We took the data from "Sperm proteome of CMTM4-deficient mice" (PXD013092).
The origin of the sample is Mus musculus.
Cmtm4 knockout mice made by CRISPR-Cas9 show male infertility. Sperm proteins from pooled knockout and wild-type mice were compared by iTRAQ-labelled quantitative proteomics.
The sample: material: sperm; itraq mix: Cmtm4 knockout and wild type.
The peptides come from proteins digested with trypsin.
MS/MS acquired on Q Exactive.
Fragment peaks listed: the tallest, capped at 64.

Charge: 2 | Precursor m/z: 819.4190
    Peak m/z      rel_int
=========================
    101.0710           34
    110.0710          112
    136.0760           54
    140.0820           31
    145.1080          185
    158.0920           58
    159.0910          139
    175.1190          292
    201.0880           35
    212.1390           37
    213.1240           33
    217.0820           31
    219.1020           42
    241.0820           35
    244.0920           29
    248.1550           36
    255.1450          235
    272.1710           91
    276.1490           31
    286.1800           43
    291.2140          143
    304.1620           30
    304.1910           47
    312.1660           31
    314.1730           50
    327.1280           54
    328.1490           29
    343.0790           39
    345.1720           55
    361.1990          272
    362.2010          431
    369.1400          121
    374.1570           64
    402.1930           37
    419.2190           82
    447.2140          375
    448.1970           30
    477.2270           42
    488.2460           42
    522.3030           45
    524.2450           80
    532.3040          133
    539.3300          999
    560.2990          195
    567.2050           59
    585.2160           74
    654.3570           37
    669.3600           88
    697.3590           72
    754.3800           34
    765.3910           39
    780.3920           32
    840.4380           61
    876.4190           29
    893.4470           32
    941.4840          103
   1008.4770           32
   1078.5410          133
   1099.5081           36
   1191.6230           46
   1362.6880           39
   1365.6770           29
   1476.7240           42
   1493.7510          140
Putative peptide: [iTRAQ4plex]-MGNLHTWDGPLPR (confident)
Mods: an iTRAQ 4-plex tag on the N-terminus; Formula: C70[13C]3H112N21[15N]O19S; Calculated mass: 1636.8266 Da; Mass error: -1.9 ppm; Backbone bonds with an ion: 9 of 12; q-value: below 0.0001; From protein: Alpha-N-acetylglucosaminidase (Naglu, O88325); Protein positions: 202-214; Protein's organism: Mus musculus; Measured neutral mass: 1636.823 Da; Order not shown by the fragments: G2-N3, G9-L11
Peak identities: {"175.1190": "y1", "272.1710": "y2", "539.3300": "y5", "654.3570": "y6", "840.4380": "y7", "941.4840": "y8", "1078.5410": "y9", "1191.6230": "y10", "1362.6880": "y12", "276.1490": "b1", "447.2140": "b3", "560.2990": "b4", "697.3590": "b5", "1099.5081": "b8", "158.0920": "y1-NH3", "255.1450": "y2-NH3", "522.3030": "y5-NH3", "780.3920": "b6-H2O", "248.1550": "a1", "419.2190": "a3", "532.3040": "a4", "669.3600": "a5", "110.0710": "imm. H", "159.0910": "imm. W", "145.1080": "intact tag"}